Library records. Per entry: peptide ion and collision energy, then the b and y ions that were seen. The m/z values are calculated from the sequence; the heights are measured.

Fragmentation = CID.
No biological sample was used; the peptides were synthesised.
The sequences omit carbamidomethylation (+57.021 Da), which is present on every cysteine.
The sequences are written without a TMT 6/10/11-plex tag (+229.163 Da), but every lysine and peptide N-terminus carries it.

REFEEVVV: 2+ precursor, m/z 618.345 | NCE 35
1118.6044(0.03) "b7"
1019.5359(0.21) "b6"
920.4675(0.09) "b5"
791.4249(0.02) "b4"
559.8058(0.82) "b7(2+)"
515.3139(0.08) "b2"
510.2716(1.00) "b6(2+)"
460.7374(0.68) "b5(2+)"
396.2161(0.09) "b4(2+)"
386.2713(0.01) "b1"
217.1547(0.03) "y2"

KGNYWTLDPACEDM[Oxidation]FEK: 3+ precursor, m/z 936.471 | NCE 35
1486.6392(0.10) "y10"
1436.7938(0.43) "b8"
1371.6122(1.00) "y9"
1321.7668(0.10) "b7"
1274.5594(0.05) "y8"
1216.5687(0.19) "b16(2+)"
1208.6829(0.10) "b6"
1203.5223(0.10) "y7"
1152.0475(0.05) "b15(2+)"
1107.6351(0.10) "b5"
1078.5133(0.10) "b14(2+)"
1043.4917(0.14) "y6"
1025.4604(0.10) "y14(2+)"
1004.9956(0.19) "b13(2+)"
921.5558(0.10) "b4"
914.4491(0.29) "y5"
882.9608(0.14) "b11(2+)"
850.8891(0.14) "y12(2+)"
802.9455(0.19) "b10(2+)"
799.4221(0.29) "y4"
767.4269(0.10) "b9(2+)"
758.4925(0.05) "b3"
743.8232(0.10) "y10(2+)"
604.8450(0.29) "b6(2+)"
587.4281(0.05) "b1"
554.3212(0.19) "b5(2+)"
505.3183(0.14) "y2"
461.2816(0.10) "b4(2+)"
376.2757(0.24) "y1"

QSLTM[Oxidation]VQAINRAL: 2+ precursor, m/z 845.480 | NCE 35
1332.7303(0.25) "y12"
1217.6761(0.25) "b9"
1104.5920(0.25) "b8"
1033.5549(0.25) "b7"
785.4628(0.50) "y7"
779.9323(1.00) "b12(2+)"
744.4137(0.75) "b11(2+)"
659.3926(0.50) "b4"
657.4042(0.50) "y6"
586.3671(0.75) "y5"
558.3448(0.25) "b3"
473.2831(0.25) "y4"
445.2608(0.25) "b2"
358.2288(0.75) "b1"